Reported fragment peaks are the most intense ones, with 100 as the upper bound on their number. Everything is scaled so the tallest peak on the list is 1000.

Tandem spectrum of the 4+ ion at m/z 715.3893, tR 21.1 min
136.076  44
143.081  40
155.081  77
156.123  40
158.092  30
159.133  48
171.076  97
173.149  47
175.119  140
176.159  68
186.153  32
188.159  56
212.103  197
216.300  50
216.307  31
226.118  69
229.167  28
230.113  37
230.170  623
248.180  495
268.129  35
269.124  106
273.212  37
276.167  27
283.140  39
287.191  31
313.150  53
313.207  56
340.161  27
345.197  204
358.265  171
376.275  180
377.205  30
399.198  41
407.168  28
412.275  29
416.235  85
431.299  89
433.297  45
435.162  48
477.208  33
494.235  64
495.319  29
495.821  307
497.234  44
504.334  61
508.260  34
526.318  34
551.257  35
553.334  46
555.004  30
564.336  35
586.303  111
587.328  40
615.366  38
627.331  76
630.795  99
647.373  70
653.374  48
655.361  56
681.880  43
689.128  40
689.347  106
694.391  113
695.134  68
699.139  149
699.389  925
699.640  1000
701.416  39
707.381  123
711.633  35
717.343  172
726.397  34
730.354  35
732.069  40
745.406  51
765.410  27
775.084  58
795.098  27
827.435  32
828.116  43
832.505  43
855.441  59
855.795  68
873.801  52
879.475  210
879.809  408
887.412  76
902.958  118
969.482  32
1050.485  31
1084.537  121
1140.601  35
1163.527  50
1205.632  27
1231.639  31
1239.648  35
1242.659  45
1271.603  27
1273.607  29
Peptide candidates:
1) [TMT6plex]-M[Oxidation]VNEAENYK[TMT6plex]AEDEK[TMT6plex]QK[TMT6plex], probability 90%
Elemental formula: C112[13C]16H208N26[15N]4O40S
Calculated mass: 2857.5303 Da
Precursor mass error: -0.8 ppm
Matched intensity: 41%
Backbone bonds with an ion: 10 of 15
Precursor neutral mass: 2857.528 Da
Order not shown by the fragments: N3-E6, N7-Y8, A10-E11
Peak identities: 136.076 = imm Y, 230.170 = tag ion, 358.265 = y1-H2O, 376.275 = y1, 377.205 = b1, 412.275 = b2-CH4SO, 431.299 = y3(2+), 495.821 = y4(2+), 504.334 = y2, 526.318 = b3-CH4SO, 553.334 = y5(2+), 555.004 = y8(3+), 647.373 = y10(3+), 653.374 = y7(2+), 655.361 = b4-CH4SO, 699.389 = precursor-CH4SO(4+), 699.640 = precursor-CH4SO(4+) isotope, 726.397 = b5-CH4SO, 795.098 = y14(3+), 828.116 = y15(3+), 855.441 = b6-CH4SO, 969.482 = b7-CH4SO

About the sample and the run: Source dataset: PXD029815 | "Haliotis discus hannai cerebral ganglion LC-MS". Sample species: Haliotis discus hannai. Recorded for this sample: run type: fraction series; material: cerebral ganglion; time of day: 00:00 (group D) and 12:00 (group L) mixed in TMT set. Proteins were proteolysed with trypsin. Note that the data were acquired on LTQ FT with HCD fragmentation.